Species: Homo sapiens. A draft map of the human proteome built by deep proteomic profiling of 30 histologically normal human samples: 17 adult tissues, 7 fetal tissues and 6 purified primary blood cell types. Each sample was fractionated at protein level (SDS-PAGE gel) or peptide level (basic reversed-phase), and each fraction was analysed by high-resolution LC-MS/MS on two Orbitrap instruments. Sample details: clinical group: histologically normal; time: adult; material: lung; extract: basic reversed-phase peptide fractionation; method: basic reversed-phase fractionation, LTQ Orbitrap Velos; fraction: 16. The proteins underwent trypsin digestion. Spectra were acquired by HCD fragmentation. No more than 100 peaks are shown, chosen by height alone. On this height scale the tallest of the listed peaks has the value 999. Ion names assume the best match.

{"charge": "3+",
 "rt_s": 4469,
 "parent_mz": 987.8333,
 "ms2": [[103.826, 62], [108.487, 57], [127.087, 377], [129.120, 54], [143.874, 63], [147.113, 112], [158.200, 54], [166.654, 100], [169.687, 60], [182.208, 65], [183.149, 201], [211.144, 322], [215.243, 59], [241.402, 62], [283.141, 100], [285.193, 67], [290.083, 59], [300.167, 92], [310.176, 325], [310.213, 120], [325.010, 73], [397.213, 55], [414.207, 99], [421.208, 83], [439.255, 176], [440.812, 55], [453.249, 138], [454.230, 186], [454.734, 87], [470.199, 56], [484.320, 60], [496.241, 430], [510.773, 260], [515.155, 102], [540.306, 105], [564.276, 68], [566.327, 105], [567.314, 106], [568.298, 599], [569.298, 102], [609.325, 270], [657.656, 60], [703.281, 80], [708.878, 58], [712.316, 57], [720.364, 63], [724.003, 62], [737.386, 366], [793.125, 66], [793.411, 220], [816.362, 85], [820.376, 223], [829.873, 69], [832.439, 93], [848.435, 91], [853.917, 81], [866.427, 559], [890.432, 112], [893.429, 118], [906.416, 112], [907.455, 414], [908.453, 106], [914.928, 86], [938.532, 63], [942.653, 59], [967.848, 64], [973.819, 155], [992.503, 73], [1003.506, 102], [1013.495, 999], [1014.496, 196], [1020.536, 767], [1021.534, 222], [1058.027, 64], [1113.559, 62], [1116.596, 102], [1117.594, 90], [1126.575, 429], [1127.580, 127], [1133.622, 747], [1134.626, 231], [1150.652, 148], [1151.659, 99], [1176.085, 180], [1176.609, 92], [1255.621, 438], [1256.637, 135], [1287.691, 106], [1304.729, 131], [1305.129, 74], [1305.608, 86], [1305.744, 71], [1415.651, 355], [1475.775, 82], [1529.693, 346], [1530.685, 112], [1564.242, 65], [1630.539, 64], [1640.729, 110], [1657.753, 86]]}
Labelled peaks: {"147.113": "y1", "310.176": "y2", "496.241": "y4", "609.325": "y5", "737.386": "y6", "866.427": "y7", "1013.495": "y8", "1126.575": "y9", "1255.621": "y10", "1415.651": "y11", "1529.693": "y12", "1657.753": "y13", "914.928": "y14++", "211.144": "b2", "310.213": "b3", "439.255": "b4", "568.298": "b5", "793.411": "b7", "907.455": "b8", "1020.536": "b9", "1133.622": "b10", "1304.729": "b11", "421.208": "y3-H2O", "720.364": "y6-NH3", "1640.729": "y13-NH3", "820.376": "y13-H2O++", "906.416": "y14-NH3++", "890.432": "b8-NH3", "1003.506": "b9-NH3", "1116.596": "b10-NH3", "1287.691": "b11-NH3", "183.149": "a2", "540.306": "a5", "285.193": "IK[+43.0058] internal", "290.083": "C[+57.0215]E internal", "300.167": "K[+43.0058]Q internal", "414.207": "K[+43.0058]QN internal", "453.249": "PQNL internal", "566.327": "PQNLI internal", "569.298": "b5 M+1", "908.453": "b8 M+1", "1014.496": "y8 M+1", "1021.534": "b9 M+1", "1117.594": "b10-NH3 M+1", "1127.580": "y9 M+1", "1134.626": "b10 M+1", "1530.685": "y12 M+1"}
Assignment: PLVEEPQNLIK[+43.0058]QNC[+57.0215]ELFEQLGEYK
How sure: 99%
PTMs: carbamylation on K11 and carbamidomethylation on C14
Formula: C131H205N33O43S
Monoisotopic mass: 2960.4590 Da
Backbone bonds with an ion: 20 of 23
Protein match: Albumin (ALB, P02768)
Taxon: Homo sapiens
Order not fixed by the main ion series: P1-L2, P6-Q7, G21-E22